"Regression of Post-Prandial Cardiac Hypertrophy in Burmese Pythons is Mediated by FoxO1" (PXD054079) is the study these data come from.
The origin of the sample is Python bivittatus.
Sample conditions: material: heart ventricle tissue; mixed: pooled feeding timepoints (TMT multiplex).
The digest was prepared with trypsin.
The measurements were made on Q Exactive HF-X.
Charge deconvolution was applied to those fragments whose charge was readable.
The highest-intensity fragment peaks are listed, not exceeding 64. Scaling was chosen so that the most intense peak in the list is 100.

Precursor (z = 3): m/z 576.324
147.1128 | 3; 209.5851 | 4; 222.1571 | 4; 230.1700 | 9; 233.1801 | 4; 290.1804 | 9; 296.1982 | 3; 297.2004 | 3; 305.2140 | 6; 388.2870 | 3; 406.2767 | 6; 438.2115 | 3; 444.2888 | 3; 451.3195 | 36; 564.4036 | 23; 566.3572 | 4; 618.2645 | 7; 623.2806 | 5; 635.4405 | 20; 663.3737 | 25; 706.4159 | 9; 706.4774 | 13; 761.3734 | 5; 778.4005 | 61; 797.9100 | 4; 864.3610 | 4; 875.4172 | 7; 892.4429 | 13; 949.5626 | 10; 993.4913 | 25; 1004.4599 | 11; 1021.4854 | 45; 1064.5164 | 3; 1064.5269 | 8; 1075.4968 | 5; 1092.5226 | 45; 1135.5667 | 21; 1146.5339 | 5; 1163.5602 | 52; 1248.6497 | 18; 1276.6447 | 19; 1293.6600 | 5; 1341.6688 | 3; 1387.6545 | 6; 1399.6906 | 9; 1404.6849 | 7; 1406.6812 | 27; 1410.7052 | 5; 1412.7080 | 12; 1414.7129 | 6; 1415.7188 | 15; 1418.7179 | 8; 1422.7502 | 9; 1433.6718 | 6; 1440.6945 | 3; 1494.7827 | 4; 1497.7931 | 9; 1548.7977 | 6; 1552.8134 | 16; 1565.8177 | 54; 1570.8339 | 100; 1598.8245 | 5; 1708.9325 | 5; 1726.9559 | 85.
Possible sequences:
  (+304.21)-RSDDNEAALK(+304.21) (high)
Theoretical neutral mass: 1725.9507 Da
Cleavages seen: 7 of 9
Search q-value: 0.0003
Protein: Adenylate kinase 3 (AK2, A0A9F2RBZ2)
Residues: 127-136
Precursor neutral mass: 1725.950 Da
Residues the ladder does not order: R1-D3
Ion assignments:
147.1128 | 3 = ?; 209.5851 | 4 = ?; 222.1571 | 4 = ?; 230.1700 | 9 = ?; 233.1801 | 4 = ?; 290.1804 | 9 = ?; 296.1982 | 3 = ?; 297.2004 | 3 = ?; 305.2140 | 6 = cleaved tag; 388.2870 | 3 = ?; 406.2767 | 6 = ?; 438.2115 | 3 = b5-17^2; 444.2888 | 3 = ?; 451.3195 | 36 = y1; 564.4036 | 23 = y2; 566.3572 | 4 = ?; 618.2645 | 7 = ?; 623.2806 | 5 = ?; 635.4405 | 20 = y3; 663.3737 | 25 = b3; 706.4159 | 9 = ?; 706.4774 | 13 = y4; 761.3734 | 5 = b4-17; 778.4005 | 61 = b4; 797.9100 | 4 = ?; 864.3610 | 4 = ?; 875.4172 | 7 = b5-17; 892.4429 | 13 = b5; 949.5626 | 10 = y6; 993.4913 | 25 = a6; 1004.4599 | 11 = b6-17; 1021.4854 | 45 = b6; 1064.5164 | 3 = ?; 1064.5269 | 8 = a7; 1075.4968 | 5 = b7-17; 1092.5226 | 45 = b7; 1135.5667 | 21 = a8; 1146.5339 | 5 = b8-17; 1163.5602 | 52 = b8; 1248.6497 | 18 = a9; 1276.6447 | 19 = b9; 1293.6600 | 5 = ?; 1341.6688 | 3 = ?; 1387.6545 | 6 = ?; 1399.6906 | 9 = ?; 1404.6849 | 7 = ?; 1406.6812 | 27 = ?; 1410.7052 | 5 = ?; 1412.7080 | 12 = ?; 1414.7129 | 6 = ?; 1415.7188 | 15 = ?; 1418.7179 | 8 = ?; 1422.7502 | 9 = ?; 1433.6718 | 6 = ?; 1440.6945 | 3 = ?; 1494.7827 | 4 = ?; 1497.7931 | 9 = ?; 1548.7977 | 6 = ?; 1552.8134 | 16 = ?; 1565.8177 | 54 = ?; 1570.8339 | 100 = ?; 1598.8245 | 5 = ?; 1708.9325 | 5 = ?; 1726.9559 | 85 = precursor.